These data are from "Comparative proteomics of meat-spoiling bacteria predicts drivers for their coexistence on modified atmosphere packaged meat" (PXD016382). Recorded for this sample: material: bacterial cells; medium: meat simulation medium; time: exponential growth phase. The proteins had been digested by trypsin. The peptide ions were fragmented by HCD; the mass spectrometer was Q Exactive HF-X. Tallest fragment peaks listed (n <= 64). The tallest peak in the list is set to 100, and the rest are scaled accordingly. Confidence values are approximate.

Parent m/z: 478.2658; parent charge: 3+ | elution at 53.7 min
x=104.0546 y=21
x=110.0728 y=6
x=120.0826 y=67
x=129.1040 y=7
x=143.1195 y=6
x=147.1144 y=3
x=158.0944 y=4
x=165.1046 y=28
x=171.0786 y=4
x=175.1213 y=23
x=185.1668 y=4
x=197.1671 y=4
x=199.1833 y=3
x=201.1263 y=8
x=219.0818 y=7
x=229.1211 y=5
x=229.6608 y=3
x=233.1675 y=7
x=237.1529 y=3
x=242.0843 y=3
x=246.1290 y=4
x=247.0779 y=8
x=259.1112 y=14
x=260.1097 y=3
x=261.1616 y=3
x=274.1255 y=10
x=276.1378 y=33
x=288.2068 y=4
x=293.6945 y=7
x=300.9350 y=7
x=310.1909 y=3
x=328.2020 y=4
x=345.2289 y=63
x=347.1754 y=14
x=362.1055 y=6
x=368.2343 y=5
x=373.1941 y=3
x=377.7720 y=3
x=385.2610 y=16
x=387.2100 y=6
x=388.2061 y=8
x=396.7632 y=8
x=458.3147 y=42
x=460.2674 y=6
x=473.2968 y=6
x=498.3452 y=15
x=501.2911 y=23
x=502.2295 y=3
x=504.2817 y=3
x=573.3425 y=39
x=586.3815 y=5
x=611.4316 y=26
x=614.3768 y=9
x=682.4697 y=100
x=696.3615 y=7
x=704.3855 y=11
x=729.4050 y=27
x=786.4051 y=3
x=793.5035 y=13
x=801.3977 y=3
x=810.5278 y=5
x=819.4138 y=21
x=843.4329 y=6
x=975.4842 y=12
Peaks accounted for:
ion	m/z
y(3)	345.2289
y(4)	458.3147
y(5)	573.3425
b(6)	729.4050
b(4)	501.2911
y(1)	175.1213
imm. M	104.0546
y(7)	819.4138
b(8)	975.4842
y(6)	704.3855
b(5)	614.3768
b(3)	388.2061
a(4)	473.2968
int. DMD	362.1055
int. C[Carbamidomethyl]LI	387.2100
a(5)	586.3815
y(2)	288.2068
y(1)-NH3	158.0944
y(3)-NH3	328.2020
int. VC[Carbamidomethyl]L	373.1941
y(4)++	229.6608
y(7)-H2O	801.3977
First choice: KVC[Carbamidomethyl]LIDMDIGLR
P(correct): 99%
Next best: none
Modifications: carbamidomethylation on C3
Precursor error: +12.4 ppm
Explained intensity: 41%
Cleavages seen: 9 of 11
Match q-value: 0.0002